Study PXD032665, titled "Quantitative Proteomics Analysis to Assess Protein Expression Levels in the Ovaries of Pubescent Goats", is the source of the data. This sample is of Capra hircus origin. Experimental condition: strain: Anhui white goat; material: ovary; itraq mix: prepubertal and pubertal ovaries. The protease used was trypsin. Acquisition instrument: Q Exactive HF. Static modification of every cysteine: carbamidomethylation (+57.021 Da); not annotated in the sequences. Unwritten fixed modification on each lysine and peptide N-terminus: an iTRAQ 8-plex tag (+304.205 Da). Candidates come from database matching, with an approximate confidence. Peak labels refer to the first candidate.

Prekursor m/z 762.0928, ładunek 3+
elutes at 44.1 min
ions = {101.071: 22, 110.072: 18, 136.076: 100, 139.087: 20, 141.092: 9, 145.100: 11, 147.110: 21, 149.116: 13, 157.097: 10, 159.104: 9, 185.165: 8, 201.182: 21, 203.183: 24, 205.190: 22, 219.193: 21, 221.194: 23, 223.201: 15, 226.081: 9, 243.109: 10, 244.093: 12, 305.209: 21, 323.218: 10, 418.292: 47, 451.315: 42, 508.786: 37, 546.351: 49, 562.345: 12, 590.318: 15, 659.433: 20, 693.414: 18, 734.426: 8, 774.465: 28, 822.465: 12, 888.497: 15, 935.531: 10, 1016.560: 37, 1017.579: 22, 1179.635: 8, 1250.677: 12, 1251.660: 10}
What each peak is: y1+ +K (451.32); y3+ +NQ (693.41); y4+ +E (822.47); y5+ +L (935.53); b1+ +L (418.29); b2+ +Q (546.35); b3+ +L (659.43); b4+ +D (774.47); b5+ +N (888.50); b6+ +Q (1016.56); b7+ +Y (1179.64); b8+ +A (1250.68); y2-NH3+ (562.35); y6-NH3+ (1017.58); y8-NH3+ (1251.66); internal EN-H2O (226.08); internal NQ (243.11); internal EN (244.09); immonium Q (101.07); immonium Y (136.08); cleaved tag (305.21)
Peptide: LQLDNQYAVLENQK 99%
Modifications: only the fixed ones; Theoretical neutral mass: 2283.2684 Da; Error: -5.2 ppm; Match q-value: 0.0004; Measured neutral mass: 2283.257 Da